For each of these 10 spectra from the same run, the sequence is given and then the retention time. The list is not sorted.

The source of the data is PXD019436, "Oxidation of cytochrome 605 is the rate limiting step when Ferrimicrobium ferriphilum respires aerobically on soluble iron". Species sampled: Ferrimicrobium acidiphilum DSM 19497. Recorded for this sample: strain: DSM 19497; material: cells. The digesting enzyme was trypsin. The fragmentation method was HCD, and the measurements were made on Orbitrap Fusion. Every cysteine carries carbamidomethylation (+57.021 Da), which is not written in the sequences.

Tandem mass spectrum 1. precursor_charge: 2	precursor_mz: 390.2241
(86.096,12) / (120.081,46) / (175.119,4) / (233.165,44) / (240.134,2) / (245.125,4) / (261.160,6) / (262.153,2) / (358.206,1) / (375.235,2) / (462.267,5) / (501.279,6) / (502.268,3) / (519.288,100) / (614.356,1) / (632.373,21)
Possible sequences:
- FLGSISR (prob. 99%)
Fragment matches: imm(L/I) (86.096) | imm(F) (120.081) | y1 (175.119) | a2 (233.165) | y2-NH3 (245.125) | b2 (261.160) | y2 (262.153) | y3-NH3 (358.206) | y3 (375.235) | y4 (462.267) | y5-H2O (501.279) | y5 (519.288) | y6-H2O (614.356) | y6 (632.373)
RT: 23.8 min

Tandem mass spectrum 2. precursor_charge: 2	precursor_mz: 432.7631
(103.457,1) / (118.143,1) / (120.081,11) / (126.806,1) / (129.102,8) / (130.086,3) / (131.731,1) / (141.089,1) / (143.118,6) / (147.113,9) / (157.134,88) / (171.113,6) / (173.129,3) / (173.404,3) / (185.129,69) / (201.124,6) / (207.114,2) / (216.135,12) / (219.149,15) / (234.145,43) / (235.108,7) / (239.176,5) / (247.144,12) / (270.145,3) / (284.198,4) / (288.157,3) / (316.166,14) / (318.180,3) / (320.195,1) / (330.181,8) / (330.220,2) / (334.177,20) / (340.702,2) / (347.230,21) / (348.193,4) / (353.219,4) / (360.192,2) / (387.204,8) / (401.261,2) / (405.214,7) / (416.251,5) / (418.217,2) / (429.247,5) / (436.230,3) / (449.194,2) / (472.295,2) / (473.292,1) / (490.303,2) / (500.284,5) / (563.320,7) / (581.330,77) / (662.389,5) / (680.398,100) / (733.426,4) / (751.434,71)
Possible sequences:
- LAVFSLSK (prob. 98%)
Fragment matches: imm(F) (120.081) | y1-H2O (129.102) | y1-NH3 (130.086) | int. AV-CO (143.118) | y1 (147.113) | a2 (157.134) | int. AV (171.113) | int. SL-CO (173.129) | b2 (185.129) | int. SL (201.124) | int. FS-CO (207.114) | y2-H2O (216.135) | int. VF-CO (219.149) | y2 (234.145) | int. FS (235.108) | int. VF (247.144) | int. SLS-H2O (270.145) | b3 (284.198) | int. SLS (288.157) | int. VFS-H2O (316.166) | int. AVF (318.180) | int. FSL-H2O (330.181) | int. VFS (334.177) | y6++ (340.702) | y3 (347.230) | int. FSL (348.193) | int. AVFS (405.214) | y4-H2O (416.251) | b5-H2O (500.284) | y5-H2O (563.320) | y5 (581.330) | y6-H2O (662.389) | y6 (680.398) | y7-H2O (733.426) | y7 (751.434)
RT: 36.0 min

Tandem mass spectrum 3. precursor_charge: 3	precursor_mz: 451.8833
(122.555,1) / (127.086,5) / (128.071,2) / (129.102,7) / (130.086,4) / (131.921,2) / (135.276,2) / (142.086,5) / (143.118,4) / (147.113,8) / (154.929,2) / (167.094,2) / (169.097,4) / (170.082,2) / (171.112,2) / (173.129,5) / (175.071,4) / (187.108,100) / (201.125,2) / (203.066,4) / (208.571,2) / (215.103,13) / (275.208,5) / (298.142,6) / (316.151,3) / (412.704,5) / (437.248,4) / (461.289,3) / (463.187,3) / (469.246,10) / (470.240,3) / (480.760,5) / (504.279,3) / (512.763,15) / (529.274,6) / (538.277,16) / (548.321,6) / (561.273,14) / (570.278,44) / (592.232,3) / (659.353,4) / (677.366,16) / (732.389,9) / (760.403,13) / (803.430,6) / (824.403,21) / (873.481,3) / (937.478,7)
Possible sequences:
- DVDSLM[Oxidation]ESWKK (prob. 99%)
Fragment matches: y1-H2O (129.102) | y1-NH3 (130.086) | y1 (147.113) | int. SL-CO (173.129) | int. DS-CO (175.071) | a2 (187.108) | int. SL (201.125) | int. DS (203.066) | b2 (215.103) | y2 (275.208) | int. DSL-H2O (298.142) | int. DSL (316.151) | y6++ (412.704) | y7-CH4SO++ (437.248) | y3 (461.289) | int. DSLM[Oxidation] (463.187) | y7++ (469.246) | y8-CH4SO++ (480.760) | y8++ (512.763) | y9-CH4SO++ (538.277) | y4 (548.321) | y9-H2O++ (561.273) | y9++ (570.278) | y5-H2O (659.353) | y5 (677.366) | y6-CH4SO (760.403) | y6 (824.403) | y7-CH4SO (873.481) | y7 (937.478)
RT: 25.9 min

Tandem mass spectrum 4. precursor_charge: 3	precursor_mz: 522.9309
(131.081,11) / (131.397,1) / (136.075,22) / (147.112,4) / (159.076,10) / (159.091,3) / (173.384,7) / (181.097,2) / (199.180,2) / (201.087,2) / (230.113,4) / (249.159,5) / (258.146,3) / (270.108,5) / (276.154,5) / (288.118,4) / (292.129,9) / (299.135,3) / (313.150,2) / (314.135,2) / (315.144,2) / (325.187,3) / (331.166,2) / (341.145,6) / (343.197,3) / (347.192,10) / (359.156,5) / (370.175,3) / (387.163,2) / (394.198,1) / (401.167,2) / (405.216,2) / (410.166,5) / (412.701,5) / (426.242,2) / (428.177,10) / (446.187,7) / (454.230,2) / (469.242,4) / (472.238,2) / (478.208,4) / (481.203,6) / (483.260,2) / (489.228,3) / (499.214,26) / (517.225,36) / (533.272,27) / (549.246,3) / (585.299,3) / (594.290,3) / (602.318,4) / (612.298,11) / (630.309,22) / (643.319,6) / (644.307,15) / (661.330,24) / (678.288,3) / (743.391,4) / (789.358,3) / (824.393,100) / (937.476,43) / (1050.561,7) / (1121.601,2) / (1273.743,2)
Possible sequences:
- SAESAAIIYQWAEK (prob. 95%)
Fragment matches: a2 (131.081) | imm(Y) (136.075) | y1 (147.112) | b2 (159.076) | imm(W) (159.091) | int. AE (201.087) | int. SAA (230.113) | y2-H2O (258.146) | b3-H2O (270.108) | y2 (276.154) | b3 (288.118) | int. YQ (292.129) | int. QW (315.144) | y5++ (331.166) | int. SAAI (343.197) | y3 (347.192) | int. AESA (359.156) | int. WAE (387.163) | int. IYQ (405.216) | y6++ (412.701) | b5-H2O (428.177) | b5 (446.187) | y7++ (469.242) | int. YQW (478.208) | a6 (489.228) | b6-H2O (499.214) | b6 (517.225) | y4 (533.272) | int. YQWA (549.246) | a7 (602.318) | b7-H2O (612.298) | b7 (630.309) | y5-H2O (643.319) | y5-NH3 (644.307) | y5 (661.330) | b8 (743.391) | y6 (824.393) | y7 (937.476) | y8 (1050.561) | y9 (1121.601)
RT: 35.1 min

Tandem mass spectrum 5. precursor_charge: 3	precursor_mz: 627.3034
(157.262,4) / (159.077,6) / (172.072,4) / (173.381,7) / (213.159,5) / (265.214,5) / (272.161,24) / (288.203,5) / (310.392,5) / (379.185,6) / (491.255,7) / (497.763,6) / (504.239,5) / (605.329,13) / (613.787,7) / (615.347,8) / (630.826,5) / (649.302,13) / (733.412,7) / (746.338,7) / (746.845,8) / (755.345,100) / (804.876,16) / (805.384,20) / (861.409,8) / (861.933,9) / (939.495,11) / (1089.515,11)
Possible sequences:
- SALVPDAHGGNMDTPELR (prob. 99%)
Fragment matches: b2 (159.077) | int. GN (172.072) | int. LV (213.159) | b3 (272.161) | y2 (288.203) | y11++ (613.787) | y5 (615.347) | y12++ (649.302) | y14-H2O++ (746.338) | y14-H2O++ isotope (746.845) | y14++ (755.345) | y15++ (804.876) | y15++ isotope (805.384) | y7 (861.409) | y10 (1089.515)
RT: 28.2 min

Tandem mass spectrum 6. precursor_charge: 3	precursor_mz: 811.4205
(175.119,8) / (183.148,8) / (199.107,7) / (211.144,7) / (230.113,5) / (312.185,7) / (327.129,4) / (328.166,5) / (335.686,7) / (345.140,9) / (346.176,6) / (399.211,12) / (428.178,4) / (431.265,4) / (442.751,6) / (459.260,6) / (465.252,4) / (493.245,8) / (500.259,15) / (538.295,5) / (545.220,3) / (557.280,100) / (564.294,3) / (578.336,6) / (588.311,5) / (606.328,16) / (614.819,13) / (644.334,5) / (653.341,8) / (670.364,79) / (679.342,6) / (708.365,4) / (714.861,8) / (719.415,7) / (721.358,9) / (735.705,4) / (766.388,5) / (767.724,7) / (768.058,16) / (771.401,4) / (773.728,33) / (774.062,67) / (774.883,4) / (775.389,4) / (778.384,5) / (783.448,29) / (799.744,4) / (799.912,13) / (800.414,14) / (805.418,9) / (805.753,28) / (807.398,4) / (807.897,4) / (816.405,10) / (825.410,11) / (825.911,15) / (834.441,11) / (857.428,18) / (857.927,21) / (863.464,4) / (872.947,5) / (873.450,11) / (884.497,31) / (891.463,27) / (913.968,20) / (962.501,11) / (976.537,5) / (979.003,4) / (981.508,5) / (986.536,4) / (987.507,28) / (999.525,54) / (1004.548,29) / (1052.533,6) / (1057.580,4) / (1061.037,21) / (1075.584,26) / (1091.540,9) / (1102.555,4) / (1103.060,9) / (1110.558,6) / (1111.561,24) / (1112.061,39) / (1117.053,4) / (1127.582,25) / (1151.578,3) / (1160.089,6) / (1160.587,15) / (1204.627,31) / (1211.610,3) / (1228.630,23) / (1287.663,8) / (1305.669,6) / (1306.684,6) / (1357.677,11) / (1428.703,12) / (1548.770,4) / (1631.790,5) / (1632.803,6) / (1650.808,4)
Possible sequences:
- IPTFFLDGLAETQDTLLGTSHR (prob. 99%)
Fragment matches: y1 (175.119) | a2 (183.148) | int. PT (199.107) | b2 (211.144) | int. TQ (230.113) | int. TQD-H2O (327.129) | int. PTF-H2O (328.166) | y6++ (335.686) | int. TQD (345.140) | int. PTF (346.176) | y3 (399.211) | a4 (431.265) | y8++ (442.751) | b4 (459.260) | int. PTFF (493.245) | y4 (500.259) | y5 (557.280) | y10++ (564.294) | a5 (578.336) | b5 (606.328) | y11++ (614.819) | y6-NH3 (653.341) | y6 (670.364) | y12++ (679.342) | y13++ (714.861) | b6 (719.415) | int. PTFFLD (721.358) | y14++ (771.401) | y21+++ (773.728) | y21+++ isotope (774.062) | y7 (783.448) | y15++ (799.912) | y15++ isotope (800.414) | parent-H2O+++ (805.418) | parent-NH3+++ (805.753) | b7 (834.441) | y16++ (857.428) | y16++ isotope (857.927) | a8 (863.464) | b8-H2O (873.450) | y8 (884.497) | b8 (891.463) | y17++ (913.968) | y9-H2O (981.508) | b9-H2O (986.536) | y18++ (987.507) | y9 (999.525) | b9 (1004.548) | y19-NH3++ (1052.533) | b10-H2O (1057.580) | y19++ (1061.037) | b10 (1075.584) | y20-H2O++ (1102.555) | y20-H2O++ isotope (1103.060) | y10-NH3 (1110.558) | y20++ (1111.561) | y20++ isotope (1112.061) | y10 (1127.582) | y21-NH3++ (1151.578) | y21++ (1160.089) | y21++ isotope (1160.587) | b11 (1204.627) | y11-NH3 (1211.610) | y11 (1228.630) | b12-H2O (1287.663) | b12 (1305.669) | y12 (1357.677) | y13 (1428.703) | b14 (1548.770) | b15-H2O (1631.790) | b15-H2O isotope (1632.803)
RT: 46.5 min

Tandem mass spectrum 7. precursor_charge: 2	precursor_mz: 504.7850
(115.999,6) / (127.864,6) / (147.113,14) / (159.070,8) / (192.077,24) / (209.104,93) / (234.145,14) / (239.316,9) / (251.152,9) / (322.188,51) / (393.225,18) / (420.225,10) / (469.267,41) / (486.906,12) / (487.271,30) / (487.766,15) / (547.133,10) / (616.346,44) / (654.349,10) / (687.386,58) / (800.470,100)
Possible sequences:
- AHLAPVWSK (prob. 99%)
Fragment matches: y1 (147.113) | b2 (209.104) | y2 (234.145) | int. HL (251.152) | b3 (322.188) | b4 (393.225) | y3 (420.225) | y8++ (469.267) | y5 (616.346) | y6 (687.386) | y7 (800.470)
RT: 29.2 min

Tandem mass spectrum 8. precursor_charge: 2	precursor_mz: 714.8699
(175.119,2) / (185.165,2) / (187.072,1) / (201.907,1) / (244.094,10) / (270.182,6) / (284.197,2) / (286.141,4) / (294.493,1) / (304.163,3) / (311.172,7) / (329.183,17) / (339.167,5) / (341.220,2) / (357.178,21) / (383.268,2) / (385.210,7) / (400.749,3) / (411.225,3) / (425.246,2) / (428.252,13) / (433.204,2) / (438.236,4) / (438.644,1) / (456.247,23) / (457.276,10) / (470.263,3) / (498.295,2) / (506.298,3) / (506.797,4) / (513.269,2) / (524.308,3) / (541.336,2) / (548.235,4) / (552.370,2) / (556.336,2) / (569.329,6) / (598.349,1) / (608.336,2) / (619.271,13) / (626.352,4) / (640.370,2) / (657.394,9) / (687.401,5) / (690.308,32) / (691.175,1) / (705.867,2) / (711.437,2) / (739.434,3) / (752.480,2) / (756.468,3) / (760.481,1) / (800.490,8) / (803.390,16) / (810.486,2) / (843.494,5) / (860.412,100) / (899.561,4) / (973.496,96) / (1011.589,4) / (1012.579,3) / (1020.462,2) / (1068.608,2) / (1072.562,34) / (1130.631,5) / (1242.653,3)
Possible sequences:
- ADGLVIGIAADEER (prob. 99%)
Fragment matches: y1 (175.119) | b2 (187.072) | b3 (244.094) | int. GLV (270.182) | int. IGI (284.197) | int. DGL (286.141) | y2 (304.163) | a4 (329.183) | b4-H2O (339.167) | b4 (357.178) | int. GLVI (383.268) | int. DGLV (385.210) | a5 (428.252) | y3 (433.204) | b5-H2O (438.236) | b5 (456.247) | a6 (541.336) | y4 (548.235) | b6 (569.329) | b7-H2O (608.336) | y5 (619.271) | b7 (626.352) | y6 (690.308) | parent-H2O++ (705.867) | b8 (739.434) | y7 (803.390) | b9 (810.486) | y8 (860.412) | y9 (973.496) | y10 (1072.562)
Probable co-eluting peptide: KGSTVTLLVSSGPASVTVPNVK (3+), giving y4 (457.276) | y6 (657.394) | b7 (687.401) | y7 (756.468) | b8 (800.490) | y8 (843.494) | b9 (899.561) | y10 (1011.589) | y11 (1068.608)
RT: 33.5 min

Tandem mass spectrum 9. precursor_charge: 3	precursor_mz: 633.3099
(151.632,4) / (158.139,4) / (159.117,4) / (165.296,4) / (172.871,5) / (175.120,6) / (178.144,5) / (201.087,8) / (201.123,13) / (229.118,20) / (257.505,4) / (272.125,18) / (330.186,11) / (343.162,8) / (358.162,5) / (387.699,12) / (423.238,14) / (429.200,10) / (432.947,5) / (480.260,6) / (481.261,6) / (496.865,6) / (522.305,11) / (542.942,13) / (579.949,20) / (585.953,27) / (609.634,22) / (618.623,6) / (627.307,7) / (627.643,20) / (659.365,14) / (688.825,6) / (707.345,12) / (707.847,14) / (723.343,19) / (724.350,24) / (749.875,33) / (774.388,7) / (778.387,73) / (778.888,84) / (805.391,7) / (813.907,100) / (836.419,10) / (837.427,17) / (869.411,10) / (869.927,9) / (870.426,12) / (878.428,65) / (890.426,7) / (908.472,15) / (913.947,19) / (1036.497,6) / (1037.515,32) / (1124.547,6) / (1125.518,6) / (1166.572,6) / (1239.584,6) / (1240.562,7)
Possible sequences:
- AAEAGPNRIEDDHVFTR (prob. 99%)
Fragment matches: y1 (175.120) | int. AE (201.087) | b3 (272.125) | y5++ (330.186) | b4 (343.162) | int. IED (358.162) | y6++ (387.699) | y3 (423.238) | y4 (522.305) | y14+++ (542.942) | y15+++ (585.953) | y16+++ (609.634) | parent-H2O+++ (627.307) | parent-NH3+++ (627.643) | y5 (659.365) | y12++ (749.875) | y6 (774.388) | y13++ (778.387) | y13++ isotope (778.888) | y14-NH3++ (805.391) | y14++ (813.907) | y15++ (878.428) | y16++ (913.947) | b11 (1124.547)
RT: 24.7 min

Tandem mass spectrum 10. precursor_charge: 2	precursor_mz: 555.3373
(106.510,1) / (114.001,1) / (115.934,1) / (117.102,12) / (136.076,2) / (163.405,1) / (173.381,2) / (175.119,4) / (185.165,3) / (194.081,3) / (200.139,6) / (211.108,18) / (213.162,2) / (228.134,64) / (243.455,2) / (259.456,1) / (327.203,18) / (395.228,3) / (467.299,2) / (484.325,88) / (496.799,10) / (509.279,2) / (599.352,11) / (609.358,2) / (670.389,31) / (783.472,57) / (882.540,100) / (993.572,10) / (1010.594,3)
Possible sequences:
- VQVLADPLVR (prob. 99%)
Fragment matches: y1 (175.119) | int. VL-CO (185.165) | a2 (200.139) | b2-NH3 (211.108) | int. VL (213.162) | b2 (228.134) | b3 (327.203) | y4-NH3 (467.299) | y4 (484.325) | y9-H2O++ (496.799) | y5 (599.352) | y6 (670.389) | y7 (783.472) | y8 (882.540) | y9-NH3 (993.572) | y9 (1010.594)
RT: 31.5 min